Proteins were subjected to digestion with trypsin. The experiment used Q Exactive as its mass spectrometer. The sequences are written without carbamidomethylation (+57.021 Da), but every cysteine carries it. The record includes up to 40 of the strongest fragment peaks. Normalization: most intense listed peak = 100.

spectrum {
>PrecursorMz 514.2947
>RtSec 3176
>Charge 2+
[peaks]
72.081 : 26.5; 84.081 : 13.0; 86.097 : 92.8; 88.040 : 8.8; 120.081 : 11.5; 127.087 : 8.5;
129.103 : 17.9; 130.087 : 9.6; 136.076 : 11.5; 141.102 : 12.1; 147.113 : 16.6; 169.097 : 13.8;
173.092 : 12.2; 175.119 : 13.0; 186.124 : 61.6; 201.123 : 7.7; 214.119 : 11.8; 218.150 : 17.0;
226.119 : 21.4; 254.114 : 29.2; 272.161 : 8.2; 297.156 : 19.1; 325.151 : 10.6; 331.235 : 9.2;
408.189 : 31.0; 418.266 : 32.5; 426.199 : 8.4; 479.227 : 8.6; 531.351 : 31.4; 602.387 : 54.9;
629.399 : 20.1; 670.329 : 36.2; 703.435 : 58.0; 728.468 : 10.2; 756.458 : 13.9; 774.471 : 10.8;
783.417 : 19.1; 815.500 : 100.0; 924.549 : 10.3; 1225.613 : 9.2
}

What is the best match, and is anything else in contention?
{"[Gln->pyro-Glu]-QAAATALSLAK": "99%"}

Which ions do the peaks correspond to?
147.113: y1 | 218.150: y2 | 331.235: y3 | 418.266: y4 | 531.351: y5 | 602.387: y6 | 703.435: y7 | 774.471: y8 | 254.114: b3 | 325.151: b4 | 426.199: b5 | 129.103: y1-H2O | 130.087: y1-NH3 | 201.123: y2-NH3 | 756.458: y8-H2O | 408.189: b5-H2O | 479.227: b6-H2O | 226.119: a3 | 297.156: a4 | 173.092: int. AT | 214.119: int. AAA | 272.161: int. ALS | 84.081: imm(K-NH3) | 86.097: imm(L/I)

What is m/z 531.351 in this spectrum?
Ion y5 is the peak at m/z 531.351: the last 5 residues (LSLAK), charge 1+.

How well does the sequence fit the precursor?
theoretical_mz=514.2928; error=+3.8 ppm.